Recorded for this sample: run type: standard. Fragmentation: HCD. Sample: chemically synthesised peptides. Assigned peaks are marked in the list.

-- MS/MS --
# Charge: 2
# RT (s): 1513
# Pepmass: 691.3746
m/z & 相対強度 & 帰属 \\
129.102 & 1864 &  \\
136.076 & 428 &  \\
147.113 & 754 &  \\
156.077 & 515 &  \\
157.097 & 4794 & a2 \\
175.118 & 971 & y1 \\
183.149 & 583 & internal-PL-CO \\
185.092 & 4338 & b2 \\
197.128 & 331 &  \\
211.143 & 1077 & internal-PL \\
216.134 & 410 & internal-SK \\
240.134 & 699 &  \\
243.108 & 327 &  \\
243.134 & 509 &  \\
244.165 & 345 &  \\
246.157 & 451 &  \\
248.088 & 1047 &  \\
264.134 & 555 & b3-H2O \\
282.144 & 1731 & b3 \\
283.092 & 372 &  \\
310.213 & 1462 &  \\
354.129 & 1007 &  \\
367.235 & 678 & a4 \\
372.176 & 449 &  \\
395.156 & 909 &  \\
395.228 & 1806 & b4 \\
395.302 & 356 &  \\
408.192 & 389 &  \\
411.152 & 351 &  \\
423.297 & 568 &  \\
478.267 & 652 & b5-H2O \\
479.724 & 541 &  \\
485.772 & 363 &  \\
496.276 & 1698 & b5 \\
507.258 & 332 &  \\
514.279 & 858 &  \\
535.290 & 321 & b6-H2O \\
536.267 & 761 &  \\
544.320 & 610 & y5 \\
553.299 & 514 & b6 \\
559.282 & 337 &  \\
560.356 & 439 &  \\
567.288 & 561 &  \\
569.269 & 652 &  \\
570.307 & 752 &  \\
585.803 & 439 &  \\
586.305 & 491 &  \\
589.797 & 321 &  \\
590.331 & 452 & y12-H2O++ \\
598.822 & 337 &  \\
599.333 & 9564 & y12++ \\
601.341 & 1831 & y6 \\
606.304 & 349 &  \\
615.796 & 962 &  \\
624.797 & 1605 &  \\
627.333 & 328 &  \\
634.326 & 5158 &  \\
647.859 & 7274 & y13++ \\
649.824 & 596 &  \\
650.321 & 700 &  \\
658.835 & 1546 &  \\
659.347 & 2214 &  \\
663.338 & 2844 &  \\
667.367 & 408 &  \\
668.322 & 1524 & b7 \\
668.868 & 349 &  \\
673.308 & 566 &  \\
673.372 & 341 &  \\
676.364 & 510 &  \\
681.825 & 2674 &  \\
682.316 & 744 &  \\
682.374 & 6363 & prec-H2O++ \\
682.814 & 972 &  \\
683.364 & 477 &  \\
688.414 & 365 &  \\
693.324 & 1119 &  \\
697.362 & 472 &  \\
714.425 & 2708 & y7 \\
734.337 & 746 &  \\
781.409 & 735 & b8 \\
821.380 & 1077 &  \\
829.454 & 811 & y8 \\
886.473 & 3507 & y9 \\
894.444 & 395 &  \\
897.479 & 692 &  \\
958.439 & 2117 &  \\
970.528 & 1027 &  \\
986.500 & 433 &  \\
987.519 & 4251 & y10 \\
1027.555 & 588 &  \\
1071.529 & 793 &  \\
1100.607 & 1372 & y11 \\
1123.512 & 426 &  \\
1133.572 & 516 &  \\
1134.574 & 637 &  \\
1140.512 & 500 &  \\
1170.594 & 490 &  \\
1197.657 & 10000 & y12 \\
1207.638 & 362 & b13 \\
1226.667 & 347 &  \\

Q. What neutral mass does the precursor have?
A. 1380.735 Da. Working: subtract the proton mass 1.00728 from the m/z, then multiply by 2.

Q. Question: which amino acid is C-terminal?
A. Arginine [R].

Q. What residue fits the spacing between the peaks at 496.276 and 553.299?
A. The interval measures 57.023 and matches glycine (G), residue mass 57.021.

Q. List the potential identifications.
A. SPPLTGDLGGPSKR (prob. 0.99)